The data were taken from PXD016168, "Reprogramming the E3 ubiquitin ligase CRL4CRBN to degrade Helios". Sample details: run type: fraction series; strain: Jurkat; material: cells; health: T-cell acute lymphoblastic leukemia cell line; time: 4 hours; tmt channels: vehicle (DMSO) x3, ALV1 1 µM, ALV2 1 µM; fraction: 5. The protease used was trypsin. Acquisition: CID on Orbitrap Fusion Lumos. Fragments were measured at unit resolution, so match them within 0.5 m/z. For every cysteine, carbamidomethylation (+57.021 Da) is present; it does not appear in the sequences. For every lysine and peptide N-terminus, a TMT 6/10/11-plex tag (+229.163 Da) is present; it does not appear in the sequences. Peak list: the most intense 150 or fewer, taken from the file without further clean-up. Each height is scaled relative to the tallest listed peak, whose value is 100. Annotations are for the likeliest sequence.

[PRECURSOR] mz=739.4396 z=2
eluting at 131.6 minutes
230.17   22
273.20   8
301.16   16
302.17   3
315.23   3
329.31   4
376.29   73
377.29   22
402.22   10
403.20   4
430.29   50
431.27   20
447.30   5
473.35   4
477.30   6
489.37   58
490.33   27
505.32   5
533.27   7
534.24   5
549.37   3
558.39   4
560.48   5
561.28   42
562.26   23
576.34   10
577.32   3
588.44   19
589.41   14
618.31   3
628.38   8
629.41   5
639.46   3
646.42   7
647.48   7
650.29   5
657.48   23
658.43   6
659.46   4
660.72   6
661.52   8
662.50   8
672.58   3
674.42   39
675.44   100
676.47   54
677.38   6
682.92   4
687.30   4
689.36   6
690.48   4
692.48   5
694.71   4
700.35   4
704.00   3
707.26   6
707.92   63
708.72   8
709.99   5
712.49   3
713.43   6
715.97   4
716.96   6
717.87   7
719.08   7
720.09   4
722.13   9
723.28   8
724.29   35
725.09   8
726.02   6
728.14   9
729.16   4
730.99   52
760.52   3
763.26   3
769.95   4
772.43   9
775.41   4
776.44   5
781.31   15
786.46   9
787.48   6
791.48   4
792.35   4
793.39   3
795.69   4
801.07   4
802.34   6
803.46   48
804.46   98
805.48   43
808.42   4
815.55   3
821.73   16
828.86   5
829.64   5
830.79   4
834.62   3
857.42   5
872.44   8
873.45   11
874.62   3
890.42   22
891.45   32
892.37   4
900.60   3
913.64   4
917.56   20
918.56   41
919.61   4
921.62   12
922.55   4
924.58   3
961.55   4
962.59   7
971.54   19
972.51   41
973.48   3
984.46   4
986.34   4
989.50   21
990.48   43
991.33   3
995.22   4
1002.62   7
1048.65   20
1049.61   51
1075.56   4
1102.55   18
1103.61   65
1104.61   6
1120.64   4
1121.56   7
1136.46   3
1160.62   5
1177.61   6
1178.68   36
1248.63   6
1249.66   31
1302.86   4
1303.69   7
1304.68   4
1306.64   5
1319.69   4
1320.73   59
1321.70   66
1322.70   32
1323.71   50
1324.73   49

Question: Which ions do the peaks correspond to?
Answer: 675.44 y4, 804.46 y5, 376.29 y1, 489.37 y2, 676.47 y4 isotope, 430.29 b2, 803.46 b5, 805.48 y5 isotope, 561.28 b3, 674.42 b4, 657.48 y4-H2O, 890.42 b6, 377.29 y1 isotope, 989.50 b7, 917.56 y6, 1048.65 y7, 431.27 b2 isotope, 588.44 y3, 971.54 b7-H2O, 1102.55 b8, 301.16 b1, 402.22 a2, 786.46 y5-H2O, 273.20 a1, 872.44 b6-H2O, 533.27 a3, 1177.61 y8, 1160.62 y8-NH3, 900.60 y6-NH3

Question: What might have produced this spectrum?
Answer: AEMLESVIK
Chance of being right: 99%

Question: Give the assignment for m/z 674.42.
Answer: The ion at m/z 674.42 is b4, corresponding to the first 4 residues (AEML), charge 1+.

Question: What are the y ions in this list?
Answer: y1, y2, y3, y4, y5, y6, y7 and y8.